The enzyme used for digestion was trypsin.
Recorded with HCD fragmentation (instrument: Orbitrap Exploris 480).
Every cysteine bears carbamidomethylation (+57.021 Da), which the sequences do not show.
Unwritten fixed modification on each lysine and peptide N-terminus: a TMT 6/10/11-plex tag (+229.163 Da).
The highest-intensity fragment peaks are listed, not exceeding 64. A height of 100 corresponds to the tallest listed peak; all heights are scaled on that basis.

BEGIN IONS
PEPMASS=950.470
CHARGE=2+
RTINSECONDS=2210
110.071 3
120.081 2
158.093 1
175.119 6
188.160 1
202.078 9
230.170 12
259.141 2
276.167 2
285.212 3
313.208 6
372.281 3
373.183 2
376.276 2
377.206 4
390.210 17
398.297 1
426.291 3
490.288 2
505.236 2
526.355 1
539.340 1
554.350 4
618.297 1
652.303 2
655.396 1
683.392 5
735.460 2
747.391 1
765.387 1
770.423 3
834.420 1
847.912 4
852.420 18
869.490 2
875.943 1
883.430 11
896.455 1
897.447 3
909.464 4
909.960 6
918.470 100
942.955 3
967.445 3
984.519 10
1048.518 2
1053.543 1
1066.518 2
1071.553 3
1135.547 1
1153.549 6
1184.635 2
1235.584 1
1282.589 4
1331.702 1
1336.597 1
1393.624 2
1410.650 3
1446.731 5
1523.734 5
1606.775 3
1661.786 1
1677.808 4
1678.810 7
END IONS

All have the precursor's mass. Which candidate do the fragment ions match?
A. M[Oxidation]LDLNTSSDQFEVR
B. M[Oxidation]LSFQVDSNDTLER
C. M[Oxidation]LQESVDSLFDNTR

Candidate C: M[Oxidation]LQESVDSLFDNTR. The b and y ions that match come to 6 for A, 5 for B and 19 for C.

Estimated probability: 0.99
What each peak is:
ion	m/z
immonium F	120.081
y1-NH3	158.093
y1	175.119
intact tag	230.170
y2-NH3	259.141
y2	276.167
y3-NH3	373.183
b1	377.206
y3	390.210
b2-CH4SO	426.291
b2	490.288
y4	505.236
b3-CH4SO	554.350
y5	652.303
b4-CH4SO	683.392
b4	747.391
y6	765.387
b5-CH4SO	770.423
b5	834.420
y7	852.420
b6-CH4SO	869.490
precursor-CH4SO++	918.470
y8	967.445
b7-CH4SO	984.519
b7	1048.518
y9	1066.518
b8-CH4SO	1071.553
b8	1135.547
y10	1153.549
b9-CH4SO	1184.635
y11	1282.589
b10-CH4SO	1331.702
y12-NH3	1393.624
y12	1410.650
b11-CH4SO	1446.731
y13	1523.734
b12-H2O	1606.775